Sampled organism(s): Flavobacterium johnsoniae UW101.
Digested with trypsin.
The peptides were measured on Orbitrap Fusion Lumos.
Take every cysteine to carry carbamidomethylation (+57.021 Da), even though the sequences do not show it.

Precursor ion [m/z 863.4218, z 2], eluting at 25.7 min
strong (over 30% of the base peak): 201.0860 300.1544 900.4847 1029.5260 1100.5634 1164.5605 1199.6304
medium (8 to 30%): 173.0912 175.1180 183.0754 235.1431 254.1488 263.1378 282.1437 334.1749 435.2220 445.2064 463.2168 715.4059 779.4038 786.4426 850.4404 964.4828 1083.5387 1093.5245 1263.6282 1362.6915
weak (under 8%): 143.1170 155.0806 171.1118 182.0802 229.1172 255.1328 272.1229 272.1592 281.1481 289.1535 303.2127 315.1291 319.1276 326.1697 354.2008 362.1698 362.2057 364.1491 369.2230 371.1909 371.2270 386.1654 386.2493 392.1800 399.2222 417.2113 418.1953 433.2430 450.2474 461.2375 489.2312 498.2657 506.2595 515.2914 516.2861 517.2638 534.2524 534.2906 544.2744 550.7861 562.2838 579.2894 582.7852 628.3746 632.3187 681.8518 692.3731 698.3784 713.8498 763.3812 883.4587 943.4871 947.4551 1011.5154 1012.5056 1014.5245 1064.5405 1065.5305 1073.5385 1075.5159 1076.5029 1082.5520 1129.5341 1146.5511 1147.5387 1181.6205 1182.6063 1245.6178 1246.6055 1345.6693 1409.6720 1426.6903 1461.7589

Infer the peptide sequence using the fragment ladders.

The precursor ion (m/z 863.4218, charge 2+) has a neutral mass of 1724.829 Da.

Starting from water plus a proton (19.018), the y series reads from the C-terminus:
y1 175.1180: +156.1002 = R
y2 303.2127: +128.0947 = K
y3 450.2474: +147.0347 = M(+15.99)
y4 579.2894: +129.0420 = E
y5 692.3731: +113.0837 = L/I
y6 779.4038: +87.0307 = S
y7 850.4404: +71.0366 = A
y8 964.4828: +114.0424 = N
y9 1093.5245: +129.0417 = E
y10 1164.5605: +71.0360 = A
y11 1263.6282: +99.0677 = V
y12 1426.6903: +163.0621 = Y
Delta mass, final y ion to intact peptide (MH+): 299.15 = possibly L/I + W (order not shown)

b fragments, read from the N-terminus, starting with one proton (1.007):
b2 201.0860: +200.0787 = possibly A + E (order not shown)
b3 300.1544: +99.0684 = V
b4 463.2168: +163.0624 = Y
b5 562.2838: +99.0670 = V

The steps fix <200.0787>VYVAENASLEM(+15.99)KR, where a mass stands for residues that they leave open. I and L are not distinguished.

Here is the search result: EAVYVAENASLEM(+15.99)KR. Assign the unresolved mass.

Gap 200.0787 -> EA (200.080)
Its calculated mass is 1724.840 Da, and the precursor gives 1724.829.

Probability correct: 99%
Assigned peaks:
y(1) +R	175.1180
y(2) +K	303.2127
y(3) +M(+15.99)	450.2474
y(4) +E	579.2894
y(5) +L	692.3731
y(6) +S	779.4038
y(7) +A	850.4404
y(8) +N	964.4828
y(9) +E	1093.5245
y(10) +A	1164.5605
y(10)++	582.7852
y(11) +V	1263.6282
y(11)++	632.3187
y(12) +Y	1426.6903
y(12)++	713.8498
y(13)++ +V	763.3812
b(2) +EA	201.0860
b(3) +V	300.1544
b(4) +Y	463.2168
b(5) +V	562.2838
y(3)-CH4SO	386.2493
y(4)-CH4SO	515.2914
y(5)-CH4SO	628.3746
y(6)-CH4SO	715.4059
y(7)-CH4SO	786.4426
y(7)-NH3++	417.2113
y(8)-CH4SO	900.4847
y(9)-CH4SO	1029.5260
y(9)-H2O	1075.5159
y(9)-NH3	1076.5029
y(10)-CH4SO	1100.5634
y(10)-H2O	1146.5511
y(10)-NH3	1147.5387
y(10)-CH4SO++	550.7861
y(11)-CH4SO	1199.6304
y(11)-H2O	1245.6178
y(11)-NH3	1246.6055
y(12)-CH4SO	1362.6915
y(12)-NH3	1409.6720
y(12)-CH4SO++	681.8518
y(13)-CH4SO	1461.7589
b(2)-H2O	183.0754
b(3)-H2O	282.1437
b(4)-H2O	445.2064
b(5)-H2O	544.2744
a(2)	173.0912
a(3)	272.1592
a(4)	435.2220
a(5)	534.2906
internal-AV-CO	143.1170
internal-AV	171.1118
internal-VY-CO	235.1431
internal-VY	263.1378
internal-AEN	315.1291
internal-AVY	334.1749
internal-VYV	362.2057
internal-AENA	386.1654
internal-AVYV	433.2430